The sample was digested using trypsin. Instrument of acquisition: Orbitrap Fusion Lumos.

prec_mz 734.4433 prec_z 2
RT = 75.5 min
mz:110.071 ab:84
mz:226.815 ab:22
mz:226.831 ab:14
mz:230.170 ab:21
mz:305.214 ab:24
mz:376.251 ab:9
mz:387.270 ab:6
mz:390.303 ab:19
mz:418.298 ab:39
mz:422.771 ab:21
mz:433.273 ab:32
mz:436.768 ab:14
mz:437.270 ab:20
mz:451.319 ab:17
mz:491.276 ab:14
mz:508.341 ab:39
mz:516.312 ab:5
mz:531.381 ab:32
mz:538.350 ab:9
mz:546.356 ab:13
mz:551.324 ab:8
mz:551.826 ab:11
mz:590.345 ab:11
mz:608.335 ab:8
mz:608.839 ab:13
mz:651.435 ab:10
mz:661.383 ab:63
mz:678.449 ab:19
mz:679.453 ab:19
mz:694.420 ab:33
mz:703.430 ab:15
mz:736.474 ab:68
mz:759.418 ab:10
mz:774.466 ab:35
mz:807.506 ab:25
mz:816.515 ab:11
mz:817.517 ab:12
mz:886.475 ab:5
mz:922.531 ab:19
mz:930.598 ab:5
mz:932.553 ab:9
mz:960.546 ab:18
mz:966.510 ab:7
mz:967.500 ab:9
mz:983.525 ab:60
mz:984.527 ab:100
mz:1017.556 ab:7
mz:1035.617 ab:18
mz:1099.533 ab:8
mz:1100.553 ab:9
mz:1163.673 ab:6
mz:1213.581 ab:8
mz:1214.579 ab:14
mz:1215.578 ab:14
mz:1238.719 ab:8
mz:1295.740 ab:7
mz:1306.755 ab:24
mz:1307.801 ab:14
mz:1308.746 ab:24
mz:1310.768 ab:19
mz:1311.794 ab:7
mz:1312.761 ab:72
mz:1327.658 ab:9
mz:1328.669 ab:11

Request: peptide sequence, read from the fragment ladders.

Neutral precursor mass: 1466.872 Da, from m/z 734.4433 at charge 2+.

For the y series, read from the C-terminus and start from water plus a proton (19.018):
y1 451.319: +432.301 = K(+304.21)
y2 508.341: +57.022 = G
y3 694.420: +186.079 = W
y4 807.506: +113.086 = L/I
y5 922.531: +115.025 = D
y6 1035.617: +113.086 = L/I
From the last y ion up to MH+: 432.26 = Q with the terminal +304.21

b series, N-terminal residue first, counted from a proton (1.007):
b1 433.273: +432.266 = Q with the terminal +304.21
b2 546.356: +113.083 = L/I
b3 661.383: +115.027 = D
b4 774.466: +113.083 = L/I
b5 960.546: +186.080 = W
Subtract the last b ion from the whole peptide (MH+, less water): 489.32 = maybe G + K(+304.21); order not shown

Answer: the peptide is [TMTpro]-QLDLWGK[TMTpro], with calculated mass 1466.874 Da. The mass differences alone cannot distinguish L from I.

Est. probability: 0.99
Ions assigned:
mz,ion
661.383,b3
508.341,y2
774.466,b4
694.420,y3
433.273,b1
807.506,y4
305.214,cleaved tag
922.531,y5
960.546,b5
1035.617,y6
451.319,y1
546.356,b2
932.553,a5
Looks chimeric with: [TMTpro]-ILFGHLDDPQNQELVR, 3+, precursor 733.40. Ions: y3 387.270, y4 516.312, b2 531.381, b3 678.449, y7 886.475, y8 983.525, y10 1213.581